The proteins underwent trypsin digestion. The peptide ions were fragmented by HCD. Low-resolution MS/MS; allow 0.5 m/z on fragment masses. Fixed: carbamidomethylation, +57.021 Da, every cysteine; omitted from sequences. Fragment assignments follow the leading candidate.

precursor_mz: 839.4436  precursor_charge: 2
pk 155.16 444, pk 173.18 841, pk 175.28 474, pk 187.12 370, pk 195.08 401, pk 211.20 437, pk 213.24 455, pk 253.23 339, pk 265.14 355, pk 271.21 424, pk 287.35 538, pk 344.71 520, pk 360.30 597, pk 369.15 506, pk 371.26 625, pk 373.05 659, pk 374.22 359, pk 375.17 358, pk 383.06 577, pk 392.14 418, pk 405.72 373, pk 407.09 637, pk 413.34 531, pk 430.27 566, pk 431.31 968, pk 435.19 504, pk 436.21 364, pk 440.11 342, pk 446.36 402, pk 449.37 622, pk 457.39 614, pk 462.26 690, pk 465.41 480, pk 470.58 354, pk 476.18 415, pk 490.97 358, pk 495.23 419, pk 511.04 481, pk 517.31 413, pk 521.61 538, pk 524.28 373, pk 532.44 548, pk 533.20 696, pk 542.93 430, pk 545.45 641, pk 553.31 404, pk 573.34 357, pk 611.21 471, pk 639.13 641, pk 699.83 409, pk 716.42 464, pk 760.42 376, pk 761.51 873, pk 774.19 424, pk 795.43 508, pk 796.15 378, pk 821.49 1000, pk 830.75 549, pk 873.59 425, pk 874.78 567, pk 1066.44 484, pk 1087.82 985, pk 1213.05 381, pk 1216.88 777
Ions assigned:
  175.28 y1 +R
  533.20 y5
  760.42 y7 +QV
  873.59 y8 +L
  1087.82 y10 +TI
  573.34 b5-H2O
  173.18 a2
  287.35 a3
  462.26 y4 or b4
  1216.88 y11 or b11
  830.75 p-H2O++
Sequence: TVNFETILQVATEGR
Match confidence: firm, 99%
Alternative assignments: none in contention
PTMs: none
Molecular formula: C73H120N20O25
Share of listed intensity explained: 20%
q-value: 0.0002
Species: Deinococcus radiodurans
Precursor neutral mass: 1676.873 Da
Residues the ladder does not order: T1-E5, T6-I7, Q9-V10, A11-G14